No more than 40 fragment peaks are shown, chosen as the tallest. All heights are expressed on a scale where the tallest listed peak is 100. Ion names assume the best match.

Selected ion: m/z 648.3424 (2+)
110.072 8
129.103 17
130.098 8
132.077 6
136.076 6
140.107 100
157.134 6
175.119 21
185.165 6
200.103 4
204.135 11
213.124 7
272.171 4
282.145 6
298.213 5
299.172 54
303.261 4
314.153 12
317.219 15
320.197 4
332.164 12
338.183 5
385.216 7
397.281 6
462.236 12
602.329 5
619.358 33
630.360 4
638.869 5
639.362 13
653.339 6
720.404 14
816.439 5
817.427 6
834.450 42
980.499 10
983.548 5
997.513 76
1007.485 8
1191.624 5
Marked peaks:
- 136.076: Imm-Y
- 175.119: y1
- 282.145: b2-NH3
- 299.172: b2
- 338.183: y2
- 462.236: b3
- 602.329: y4-NH3
- 619.358: y4
- 720.404: y5
- 816.439: y6-H2O
- 817.427: y6-NH3
- 834.450: y6
- 997.513: y7
Suggested sequence: NK(prop)YNTPK(prop)YR [highly likely, 90%]
Molecular formula: C59H90N16O17
Theoretical neutral mass: 1294.6670 Da
Error: +2.5 ppm
Intensity explained: 49%
Bonds covered: 6 of 8
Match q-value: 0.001
Source protein: Large ribosomal subunit protein uL18 (RPL5, P46777)
Residues: 42-50
Neutral mass: 1294.670 Da

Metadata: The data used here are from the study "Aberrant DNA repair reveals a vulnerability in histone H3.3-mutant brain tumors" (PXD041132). The sample was prepared from Homo sapiens. Digestion protease: trypsin. Acquired on Q Exactive HF with HCD.